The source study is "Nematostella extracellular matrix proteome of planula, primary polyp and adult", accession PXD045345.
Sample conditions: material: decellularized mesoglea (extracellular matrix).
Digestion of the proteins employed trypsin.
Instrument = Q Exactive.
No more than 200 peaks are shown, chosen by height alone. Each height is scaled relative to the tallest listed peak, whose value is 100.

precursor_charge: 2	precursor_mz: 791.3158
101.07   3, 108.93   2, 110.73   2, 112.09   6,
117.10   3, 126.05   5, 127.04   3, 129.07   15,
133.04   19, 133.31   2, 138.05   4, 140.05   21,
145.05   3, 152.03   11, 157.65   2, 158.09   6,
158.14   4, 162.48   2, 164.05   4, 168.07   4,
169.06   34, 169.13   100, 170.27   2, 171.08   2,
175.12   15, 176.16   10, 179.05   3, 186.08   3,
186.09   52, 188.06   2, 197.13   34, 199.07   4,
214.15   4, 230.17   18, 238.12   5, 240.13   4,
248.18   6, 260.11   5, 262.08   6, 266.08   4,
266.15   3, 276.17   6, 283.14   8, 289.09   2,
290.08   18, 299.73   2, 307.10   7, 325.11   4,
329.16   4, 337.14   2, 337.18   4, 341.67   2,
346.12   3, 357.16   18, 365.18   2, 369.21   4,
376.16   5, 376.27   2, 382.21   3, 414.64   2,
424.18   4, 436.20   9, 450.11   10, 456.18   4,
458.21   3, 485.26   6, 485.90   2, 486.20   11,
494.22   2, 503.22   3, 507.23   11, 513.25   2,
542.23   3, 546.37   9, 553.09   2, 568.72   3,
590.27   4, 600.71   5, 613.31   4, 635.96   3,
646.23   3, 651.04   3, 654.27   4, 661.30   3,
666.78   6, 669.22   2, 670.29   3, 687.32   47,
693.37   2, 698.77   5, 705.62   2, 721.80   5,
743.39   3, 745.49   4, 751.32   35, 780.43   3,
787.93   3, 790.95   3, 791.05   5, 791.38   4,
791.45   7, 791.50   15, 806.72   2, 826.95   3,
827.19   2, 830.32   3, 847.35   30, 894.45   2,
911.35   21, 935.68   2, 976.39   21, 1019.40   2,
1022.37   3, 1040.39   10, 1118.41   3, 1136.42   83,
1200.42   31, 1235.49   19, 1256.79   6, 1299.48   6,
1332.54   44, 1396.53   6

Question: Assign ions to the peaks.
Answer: 175.12 (y1), 276.17 (y2), 436.20 (y3), 507.23 (y4), 654.27 (y5), 751.32 (y6), 376.16 (y6²⁺), 911.35 (y7), 456.18 (y7²⁺), 1040.39 (y8), 1200.42 (y9), 600.71 (y9²⁺), 1299.48 (y10), 1396.53 (y11), 698.77 (y11²⁺), 186.09 (b2), 283.14 (b3), 382.21 (b4), 542.23 (b5), 590.27 (y5-CH4SO), 687.32 (y6-CH4SO), 847.35 (y7-CH4SO), 424.18 (y7-CH4SO²⁺), 976.39 (y8-CH4SO), 1022.37 (y8-H2O), 1136.42 (y9-CH4SO), 568.72 (y9-CH4SO²⁺), 1235.49 (y10-CH4SO), 1332.54 (y11-CH4SO), 666.78 (y11-CH4SO²⁺), 169.06 (b2-NH3), 365.18 (b4-NH3), 158.09 (a2), 357.16 (internal-PVC[+57.0215]), 450.11 (internal-C[+57.0215]EC[+57.0215]), 486.20 (internal-PVC[+57.0215]E), 646.23 (internal-PVC[+57.0215]EC[+57.0215]), 101.07 (imm(Q)), 112.09 (imm(R-NH3)), 133.04 (imm(C(cam)))

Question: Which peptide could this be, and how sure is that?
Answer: GQPVC[+57.0215]EC[+57.0215]PM[+15.9949]AC[+57.0215]TR
Posterior probability: 98%

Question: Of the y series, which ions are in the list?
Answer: y1, y2, y3, y4, y5, y6, y7, y8, y9, y10 and y11.

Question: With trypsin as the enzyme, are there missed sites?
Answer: None present.